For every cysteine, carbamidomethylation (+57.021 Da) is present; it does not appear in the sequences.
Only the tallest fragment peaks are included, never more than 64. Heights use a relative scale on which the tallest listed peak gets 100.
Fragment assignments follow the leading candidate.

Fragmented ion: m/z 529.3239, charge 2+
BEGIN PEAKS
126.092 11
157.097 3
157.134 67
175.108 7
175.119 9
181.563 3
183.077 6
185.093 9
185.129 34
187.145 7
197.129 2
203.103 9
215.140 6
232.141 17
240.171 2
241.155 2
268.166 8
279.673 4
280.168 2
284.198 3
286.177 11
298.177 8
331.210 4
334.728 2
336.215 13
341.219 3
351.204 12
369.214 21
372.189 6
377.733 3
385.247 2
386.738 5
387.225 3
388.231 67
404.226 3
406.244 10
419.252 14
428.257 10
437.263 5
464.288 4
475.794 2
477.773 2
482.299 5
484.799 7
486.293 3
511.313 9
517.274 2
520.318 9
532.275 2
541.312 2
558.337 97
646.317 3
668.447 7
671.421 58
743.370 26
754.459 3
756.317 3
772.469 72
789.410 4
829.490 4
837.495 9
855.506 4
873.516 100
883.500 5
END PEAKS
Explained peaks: y1 (175.12); y2 (232.14); y3 (331.21); y4 (388.23); y5 (558.34); y5^2 (279.67); y6 (671.42); y6^2 (336.22); y7 (772.47); y7^2 (386.74); y8 (873.52); y8^2 (437.26); b2 (185.13); b3 (286.18); b4 (387.23); y5-NH3 (541.31); y7-H2O (754.46); y7-H2O^2 (377.73); y8-H2O (855.51); y8-H2O^2 (428.26); y9-H2O^2 (484.80); b3-H2O (268.17); b4-H2O (369.21); b5-H2O (482.30); a2 (157.13); precursor-H2O^2 (520.32); GV internal (157.10); TT-CO internal (175.11); TT-H2O internal (185.09); LT-CO internal (187.15); LT-H2O internal (197.13); TT internal (203.10); LT internal (215.14); IK[Acetyl] internal (284.20); IK[Acetyl]G internal (341.22); TIK[Acetyl] internal (385.25); TTIK[Acetyl] internal (486.29); immonium K(ac)-NH3 (126.09)
Ranking:
- ALTTIK[Acetyl]GVGR (very high, 99%)
Mods: acetylation on K6 | Calculated mass: 1056.6291 Da | Mass error: +3.9 ppm | Backbone bonds with an ion: 8 of 9 | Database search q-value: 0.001 | Protein match: Small ribosomal subunit protein uS13A (RPS18A, P0CX55) | Residues: 31-40 | Taxon: Saccharomyces cerevisiae | Observed mass: 1056.633 Da | Specificity: one end was not made by the enzyme | Stretches of unproven order: A1-L2

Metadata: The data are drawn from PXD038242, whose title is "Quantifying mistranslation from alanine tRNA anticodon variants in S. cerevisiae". This sample is of Saccharomyces cerevisiae origin. Sample details: material: cells; medium: medium lacking leucine and uracil. Protein digestion was performed with trypsin. The mass spectrometer used was Orbitrap Eclipse, with HCD as the fragmentation method.